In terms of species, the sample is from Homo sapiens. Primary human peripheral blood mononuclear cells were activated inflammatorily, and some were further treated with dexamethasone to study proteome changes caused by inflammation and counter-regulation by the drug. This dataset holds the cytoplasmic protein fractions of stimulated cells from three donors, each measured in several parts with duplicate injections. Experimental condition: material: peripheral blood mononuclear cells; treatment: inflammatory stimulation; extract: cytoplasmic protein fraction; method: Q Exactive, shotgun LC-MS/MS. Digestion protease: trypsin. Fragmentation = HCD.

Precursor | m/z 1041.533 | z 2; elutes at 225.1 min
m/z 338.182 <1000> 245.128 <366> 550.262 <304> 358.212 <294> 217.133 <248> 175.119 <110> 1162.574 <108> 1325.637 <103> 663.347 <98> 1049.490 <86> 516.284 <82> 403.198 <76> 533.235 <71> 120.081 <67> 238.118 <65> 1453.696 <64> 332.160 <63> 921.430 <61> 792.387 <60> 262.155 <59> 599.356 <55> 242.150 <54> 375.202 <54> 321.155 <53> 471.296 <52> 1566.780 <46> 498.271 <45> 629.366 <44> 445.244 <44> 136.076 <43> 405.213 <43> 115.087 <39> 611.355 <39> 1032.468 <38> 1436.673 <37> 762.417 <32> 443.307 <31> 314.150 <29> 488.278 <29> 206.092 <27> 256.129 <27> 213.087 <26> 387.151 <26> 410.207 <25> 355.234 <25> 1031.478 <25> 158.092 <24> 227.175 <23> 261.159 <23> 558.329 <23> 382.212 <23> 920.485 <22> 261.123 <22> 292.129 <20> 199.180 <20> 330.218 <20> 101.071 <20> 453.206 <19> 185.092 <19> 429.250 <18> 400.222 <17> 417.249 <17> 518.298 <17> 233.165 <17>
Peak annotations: 175.119 y1, 338.182 y2, 453.206 y3, 550.262 y4, 663.347 y5, 792.387 y6, 921.430 y7, 1049.490 y8, 1162.574 y9, 1325.637 y10, 1453.696 y11, 1566.780 y12, 256.129 b3, 403.198 b4, 516.284 b5, 629.366 b6, 920.485 b8, 158.092 y1-NH3, 321.155 y2-NH3, 533.235 y4-NH3, 1031.478 y8-H2O, 1032.468 y8-NH3, 1436.673 y11-NH3, 238.118 b3-H2O, 498.271 b5-H2O, 611.355 b6-H2O, 375.202 a4, 185.092 internal SP, 199.180 internal LL-CO, 213.087 internal PD, 217.133 internal PF-CO, 227.175 internal LL, 233.165 internal FL-CO, 242.150 internal LQ, 245.128 internal PF, 261.159 internal FL, 292.129 internal QY, 314.150 internal SPF-H2O, 332.160 internal SPF, 355.234 internal LLQ, 358.212 internal PFL, 387.151 internal QEE, 405.213 internal LQY, 445.244 internal SPFL, 471.296 internal PFLL, 518.298 internal LLQY, 599.356 internal PFLLQ, 762.417 internal PFLLQY, 101.071 imm. Q, 120.081 imm. F, 136.076 imm. Y
Assignment: ASPFLLQYIQEEIPDYR
Conf.: 0.70
Runners-up: ASPFLLQYIQEEIPN(deam)YR 0.20